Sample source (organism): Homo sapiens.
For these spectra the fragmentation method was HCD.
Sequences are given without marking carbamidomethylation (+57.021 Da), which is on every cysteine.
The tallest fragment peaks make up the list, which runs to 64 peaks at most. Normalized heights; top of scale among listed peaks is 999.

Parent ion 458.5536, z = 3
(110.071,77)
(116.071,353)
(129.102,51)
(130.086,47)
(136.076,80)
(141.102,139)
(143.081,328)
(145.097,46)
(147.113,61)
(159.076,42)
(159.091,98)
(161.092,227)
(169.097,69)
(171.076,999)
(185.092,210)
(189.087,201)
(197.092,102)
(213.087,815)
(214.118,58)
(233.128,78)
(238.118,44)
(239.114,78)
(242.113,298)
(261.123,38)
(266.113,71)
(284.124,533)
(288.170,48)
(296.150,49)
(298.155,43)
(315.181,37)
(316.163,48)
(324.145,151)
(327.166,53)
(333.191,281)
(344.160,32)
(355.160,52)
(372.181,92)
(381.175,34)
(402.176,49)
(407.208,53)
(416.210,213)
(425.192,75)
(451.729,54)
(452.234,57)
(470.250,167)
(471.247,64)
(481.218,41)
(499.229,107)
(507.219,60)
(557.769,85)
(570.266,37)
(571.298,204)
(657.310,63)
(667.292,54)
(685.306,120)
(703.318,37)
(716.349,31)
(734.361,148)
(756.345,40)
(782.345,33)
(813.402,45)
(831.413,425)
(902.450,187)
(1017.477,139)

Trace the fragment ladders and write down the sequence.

Precursor at m/z 458.5536 and 3+, hence neutral mass 1372.639 Da.

y ions read from the C-terminal end; the starting point is water plus a proton (19.018):
y1 147.113: +128.095 = K
y2 333.191: +186.078 = W
y3 470.250: +137.059 = H
y4 571.298: +101.048 = T
y5 734.361: +163.063 = Y
y6 831.413: +97.052 = P
y7 902.450: +71.037 = A
y8 1017.477: +115.027 = D
Remaining mass between the last y ion and MH+: 356.17 = a stretch of undetermined residues

That gives [356.17 Da]DAPYTHWK; these steps do not settle the rest.

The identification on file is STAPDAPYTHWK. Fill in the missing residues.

STAP weighs 356.170, for the gap of 356.17.
The whole peptide comes to 1372.641 Da, against 1372.639 measured.

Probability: 99%
Fragment annotation: 110.071 [Imm-H]; 129.102 [y1-H2O]; 130.086 [y1-NH3]; 136.076 [Imm-Y]; 141.102 [AP-CO internal]; 147.113 [y1]; 159.091 [Imm-W]; 161.092 [a2]; 169.097 [AP internal]; 171.076 [b2-H2O]; 185.092 [PD-CO internal]; 189.087 [b2]; 213.087 [PD internal]; 233.128 [PY-CO internal]; 239.114 [TH internal]; 242.113 [b3-H2O]; 261.123 [PY internal]; 284.124 [APD internal]; 296.150 [HW-CO internal]; 315.181 [y2-H2O]; 316.163 [y2-NH3]; 324.145 [HW internal]; 333.191 [y2]; 355.160 [APDA internal]; 372.181 [y9+++]; 381.175 [PDAP internal]; 402.176 [YTH internal]; 407.208 [y6-H2O++]; 416.210 [y6++]; 425.192 [THW internal]; 451.729 [y7++]; 452.234 [y7++ isotope]; 470.250 [y3]; 499.229 [PYTH internal]; 557.769 [y9++]; 571.298 [y4]; 685.306 [PYTHW internal]; 716.349 [y5-H2O]; 734.361 [y5]; 813.402 [y6-H2O]; 831.413 [y6]; 902.450 [y7]; 1017.477 [y8]